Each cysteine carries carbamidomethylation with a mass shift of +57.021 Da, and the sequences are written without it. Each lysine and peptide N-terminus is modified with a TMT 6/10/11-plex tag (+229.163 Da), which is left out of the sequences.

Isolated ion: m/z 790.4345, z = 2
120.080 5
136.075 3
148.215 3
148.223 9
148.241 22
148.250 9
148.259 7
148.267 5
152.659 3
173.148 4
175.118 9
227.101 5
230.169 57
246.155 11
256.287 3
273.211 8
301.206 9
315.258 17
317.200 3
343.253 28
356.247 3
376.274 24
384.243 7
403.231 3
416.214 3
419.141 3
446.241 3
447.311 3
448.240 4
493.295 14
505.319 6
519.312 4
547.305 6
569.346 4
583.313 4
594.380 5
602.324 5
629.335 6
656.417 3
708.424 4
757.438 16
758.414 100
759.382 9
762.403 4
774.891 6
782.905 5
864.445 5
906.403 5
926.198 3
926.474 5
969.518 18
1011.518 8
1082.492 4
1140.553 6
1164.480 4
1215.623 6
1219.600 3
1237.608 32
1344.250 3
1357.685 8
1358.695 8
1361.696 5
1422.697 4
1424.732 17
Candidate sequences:
- LPEFTEEEK: 99%
Modifications: only the fixed ones; Calculated mass: 1578.8547 Da; Backbone bonds with an ion: 6 of 8; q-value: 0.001; Protein: Glucosylceramidase beta 3 (gene/pseudogene) (GBA3, A0ABI7ZG03); Protein positions: 286-294; Taxon: Felis catus; Observed mass: 1578.854 Da; Stretches of unproven order: T5-E7
Peak identities: 376.27: y1+, 505.32: y2+, 864.45: y5+, 1011.52: y6+, 1140.55: y7+, 1237.61: y8+, 343.25: b1+, 569.35: b3+, 1219.60: y8-H2O+, 315.26: a1+, 120.08: immonium F, 230.17: tag ion

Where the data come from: Organism of origin: Felis catus. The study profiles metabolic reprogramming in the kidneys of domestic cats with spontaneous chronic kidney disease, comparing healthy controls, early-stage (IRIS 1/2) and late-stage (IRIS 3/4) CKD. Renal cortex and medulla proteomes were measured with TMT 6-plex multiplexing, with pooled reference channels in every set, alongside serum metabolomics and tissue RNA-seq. Sample details: material: kidney cortex. Proteins were cut into peptides with trypsin. The instrument was Orbitrap Fusion Lumos.